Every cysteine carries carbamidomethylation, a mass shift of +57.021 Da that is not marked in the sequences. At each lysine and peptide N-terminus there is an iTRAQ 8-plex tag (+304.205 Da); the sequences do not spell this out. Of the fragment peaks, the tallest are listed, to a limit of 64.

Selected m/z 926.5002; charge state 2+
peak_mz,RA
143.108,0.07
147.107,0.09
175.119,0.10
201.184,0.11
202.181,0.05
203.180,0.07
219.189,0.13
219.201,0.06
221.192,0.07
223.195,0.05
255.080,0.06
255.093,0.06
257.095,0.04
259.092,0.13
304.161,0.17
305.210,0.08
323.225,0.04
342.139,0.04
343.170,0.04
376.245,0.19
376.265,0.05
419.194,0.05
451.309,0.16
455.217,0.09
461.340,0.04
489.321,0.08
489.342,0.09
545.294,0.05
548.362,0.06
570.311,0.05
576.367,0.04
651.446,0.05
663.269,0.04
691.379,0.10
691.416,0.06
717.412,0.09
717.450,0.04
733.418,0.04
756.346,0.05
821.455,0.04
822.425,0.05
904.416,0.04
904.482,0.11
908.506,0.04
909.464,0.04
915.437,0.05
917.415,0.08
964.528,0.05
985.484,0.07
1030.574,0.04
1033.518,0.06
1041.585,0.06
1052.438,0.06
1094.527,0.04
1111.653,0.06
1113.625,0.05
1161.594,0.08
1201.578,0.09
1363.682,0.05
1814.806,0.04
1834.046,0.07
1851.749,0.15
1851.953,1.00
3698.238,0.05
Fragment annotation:
- y(1)+ +K, 451.309
- y(3)+ +LS, 651.446
- y(6)+ +YSE, 1030.574
- y(7)+ +M, 1161.594
- y(9)+ +SD, 1363.682
- b(1)+ +A, 376.245
- b(2)+ +I, 489.342
- b(3)+ +S, 576.367
- b(5)+ +DM, 822.425
- b(6)+ +Y, 985.484
- b(8)+ +SE, 1201.578
- a(2)+, 461.340
- a(3)+, 548.362
- whole tag, 305.210
Proposed peptide: AISDMYSELSK
Confidence: high, 99%
Other possibilities: none
Molecular formula: C67[13C]14H134N18[15N]2O26S
Theoretical neutral mass: 1850.9909 Da
Precursor mass error: -2.7 ppm
Explained intensity: 20%
Backbone bonds with an ion: 8 of 10
Order taken from the database: S7-E8, L9-S10

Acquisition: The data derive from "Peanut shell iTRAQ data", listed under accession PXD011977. Taxonomy: Arachis hypogaea. Conditions of this sample: run type: fraction series; material: shell; extract: high-pH reversed-phase peptide fraction; itraq channels: mixed treatment conditions. Proteins were subjected to digestion with trypsin. Instrument = TripleTOF 5600.